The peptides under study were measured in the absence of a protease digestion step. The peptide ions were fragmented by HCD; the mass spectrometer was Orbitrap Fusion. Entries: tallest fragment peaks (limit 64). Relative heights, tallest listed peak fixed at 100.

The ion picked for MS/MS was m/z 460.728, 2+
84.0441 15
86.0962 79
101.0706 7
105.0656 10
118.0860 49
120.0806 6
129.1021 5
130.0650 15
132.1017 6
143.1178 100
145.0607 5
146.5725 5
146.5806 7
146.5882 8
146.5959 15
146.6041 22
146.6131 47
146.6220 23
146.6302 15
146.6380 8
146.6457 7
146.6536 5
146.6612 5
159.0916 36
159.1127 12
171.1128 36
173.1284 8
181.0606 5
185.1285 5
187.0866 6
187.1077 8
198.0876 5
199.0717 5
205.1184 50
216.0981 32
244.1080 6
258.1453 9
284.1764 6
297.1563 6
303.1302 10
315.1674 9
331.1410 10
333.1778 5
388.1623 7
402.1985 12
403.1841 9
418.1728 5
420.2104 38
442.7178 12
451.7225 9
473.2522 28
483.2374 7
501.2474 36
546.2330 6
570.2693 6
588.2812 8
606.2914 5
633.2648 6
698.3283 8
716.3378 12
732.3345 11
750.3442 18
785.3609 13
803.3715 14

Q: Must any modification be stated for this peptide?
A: The answer is no.

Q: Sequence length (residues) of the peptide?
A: Peptide length = 9 residues.

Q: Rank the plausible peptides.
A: {"GLSGWSQSV": "99%"}

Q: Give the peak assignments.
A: 143.1178 is a2, 86.0962 is L/I immonium, 205.1184 is y2, 118.0860 is y1, 420.2104 is y4, 159.0916 is W immonium, 501.2474 is b5, 171.1128 is b2, 216.0981 is int. SQ, 473.2522 is a5, 750.3442 is y7, 84.0441 is Q-NH3 immonium, 803.3715 is b8, 785.3609 is b8-H2O, 402.1985 is y4-H2O, 716.3378 is b7, 732.3345 is y7-H2O, 331.1410 is int. SGW, 303.1302 is int. SQS, 258.1453 is b3, 451.7225 is prec-H2O++, 315.1674 is b4, 403.1841 is y4-NH3, 698.3283 is b7-H2O, 187.1077 is y2-H2O, 588.2812 is b6, 101.0706 is Q immonium, 483.2374 is b5-H2O, 297.1563 is b4-H2O, 244.1080 is int. GW, 570.2693 is b6-H2O, 198.0876 is int. SQ-H2O, 145.0607 is int. SG, 333.1778 is y3, 606.2914 is y5, 418.1728 is int. SGWS

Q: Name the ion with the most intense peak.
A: Identity of m/z 143.1178: a2 - the first 2 residues (GL), charge 1+, minus CO.

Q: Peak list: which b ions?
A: b2, b3, b4, b5, b6, b7 and b8.

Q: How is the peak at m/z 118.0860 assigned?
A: m/z 118.0860 represents y1, namely the last residue (V), charge 1+.